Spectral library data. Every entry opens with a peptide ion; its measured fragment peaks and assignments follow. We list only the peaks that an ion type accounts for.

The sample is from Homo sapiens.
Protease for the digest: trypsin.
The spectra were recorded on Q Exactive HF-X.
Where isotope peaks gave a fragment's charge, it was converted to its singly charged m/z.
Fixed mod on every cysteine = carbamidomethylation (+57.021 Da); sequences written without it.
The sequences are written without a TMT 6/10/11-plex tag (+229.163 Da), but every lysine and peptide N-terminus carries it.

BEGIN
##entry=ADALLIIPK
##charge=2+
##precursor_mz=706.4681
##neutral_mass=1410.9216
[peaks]
199.181 = 1.8% (internal LL-CO)
227.175 = 3.4% (internal LL)
230.170 = 57.2% (intact tag)
273.212 = 5.8% (a1)
298.213 = 3.8% (internal ALL)
300.156 = 3.7% (internal DAL)
301.207 = 8.0% (b1)
376.276 = 24.3% (y1)
413.239 = 4.6% (internal DALL)
416.234 = 35.0% (b2)
459.277 = 3.2% (a3)
473.329 = 100.0% (y2)
487.272 = 23.9% (b3)
572.361 = 8.3% (a4)
586.413 = 15.2% (y3)
600.356 = 38.0% (b4)
685.446 = 5.1% (a5)
699.498 = 5.1% (y4)
713.440 = 53.3% (b5)
798.530 = 2.7% (a6)
812.582 = 4.3% (y5)
826.525 = 36.9% (b6)
925.666 = 1.4% (y6)
996.705 = 1.4% (y7)
1411.936 = 44.7% (prec)
END
Chance of being right: 99%

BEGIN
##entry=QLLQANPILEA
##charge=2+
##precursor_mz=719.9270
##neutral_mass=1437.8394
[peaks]
101.071 = 14.7% (imm. Q)
102.055 = 4.3% (imm. E)
183.149 = 48.7% (internal PI-CO)
186.087 = 11.5% (internal AN)
201.087 = 23.5% (y2-H2O)
211.144 = 23.9% (internal PI)
215.139 = 16.4% (internal LE-CO)
219.098 = 3.8% (y2)
230.170 = 44.1% (intact tag)
242.150 = 4.0% (internal LQ)
243.134 = 21.1% (internal LE)
314.146 = 6.2% (internal QAN)
324.228 = 7.8% (internal PIL)
325.187 = 3.6% (internal NPI)
330.234 = 4.8% (a1)
358.229 = 27.2% (b1)
443.318 = 5.1% (a2)
453.271 = 3.8% (internal PILE)
471.315 = 66.7% (b2)
556.403 = 8.7% (a3)
584.397 = 99.2% (b3)
684.461 = 7.4% (a4)
712.456 = 100.0% (b4)
755.500 = 3.7% (a5)
783.493 = 77.5% (b5)
869.541 = 16.3% (a6)
880.509 = 5.5% (b6-NH3)
897.537 = 62.2% (b6)
898.539 = 70.3% (b6 M+1)
1090.645 = 4.3% (b8-NH3)
END
Chance of being right: 99%

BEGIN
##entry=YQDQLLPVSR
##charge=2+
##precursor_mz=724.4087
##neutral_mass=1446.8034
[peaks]
101.071 = 2.6% (imm. Q)
112.087 = 3.4% (imm. R-NH3)
136.076 = 6.5% (imm. Y)
158.092 = 3.7% (y1-NH3)
175.119 = 23.8% (y1)
230.170 = 74.1% (intact tag)
245.124 = 7.5% (y2-NH3)
262.151 = 4.2% (y2)
284.160 = 3.3% (internal PVS)
365.238 = 8.5% (a1)
393.233 = 13.3% (b1)
441.245 = 13.2% (y4-NH3)
458.272 = 17.9% (y4)
521.292 = 6.0% (b2)
571.357 = 4.2% (y5)
636.319 = 24.2% (b3)
684.441 = 3.3% (y6)
764.377 = 23.5% (b4)
795.472 = 2.7% (y7-NH3)
812.499 = 24.3% (y7)
849.466 = 5.5% (a5)
877.462 = 25.9% (b5)
927.524 = 5.1% (y8)
990.546 = 16.3% (b6)
1055.583 = 7.3% (y9)
1447.804 = 100.0% (prec)
END
Chance of being right: 99%